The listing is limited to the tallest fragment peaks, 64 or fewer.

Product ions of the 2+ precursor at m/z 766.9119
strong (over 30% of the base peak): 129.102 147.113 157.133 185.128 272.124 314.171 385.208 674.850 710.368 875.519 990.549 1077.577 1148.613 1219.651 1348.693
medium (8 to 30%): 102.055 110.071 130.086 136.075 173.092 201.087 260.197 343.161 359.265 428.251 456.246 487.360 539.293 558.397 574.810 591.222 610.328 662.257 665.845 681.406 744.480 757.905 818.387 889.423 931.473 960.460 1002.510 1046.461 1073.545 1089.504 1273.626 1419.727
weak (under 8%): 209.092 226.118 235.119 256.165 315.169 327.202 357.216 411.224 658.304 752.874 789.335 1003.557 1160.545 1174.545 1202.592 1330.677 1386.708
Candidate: LAEAASDMWAKVIK
Match confidence: 99%
Runners-up: nothing close
Modifications: none
Molecular formula: C69H113N17O20S
Precursor error: +1.6 ppm
Bonds covered: 13 of 13
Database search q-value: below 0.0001
From protein: Vitamin B12-dependent ribonucleotide reductase (Amuc_1970, B2UNR7)
Precursor neutral mass: 1531.809 Da
Ions assigned:
immonium E 102.06
y1-H2O 129.10
y1-NH3 130.09
y1 147.11
a2 157.13
int(AE-CO) 173.09
b2 185.13
int(AE) 201.09
y2 260.20
int(AEA) 272.12
b3 314.17
int(AEAA) 343.16
a4 357.22
y3 359.27
b4 385.21
a5 428.25
b5 456.25
y4 487.36
y9++ 539.29
y5 558.40
y10++ 574.81
y11++ 610.33
b7 658.30
y12-H2O++ 665.85
y12++ 674.85
y13++ 710.37
y6 744.48
prec-H2O++ 757.91
y7 875.52
y8 990.55
b10 1046.46
y9 1077.58
y10 1148.61
y11 1219.65
b12 1273.63
y12-H2O 1330.68
y12 1348.69
b13 1386.71
y13 1419.73

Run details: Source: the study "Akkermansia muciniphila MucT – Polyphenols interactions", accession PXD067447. The sample was prepared from Akkermansia muciniphila ATCC BAA-835. For digestion, trypsin was used. Which instrument and fragmentation? Orbitrap Exploris 480 and HCD.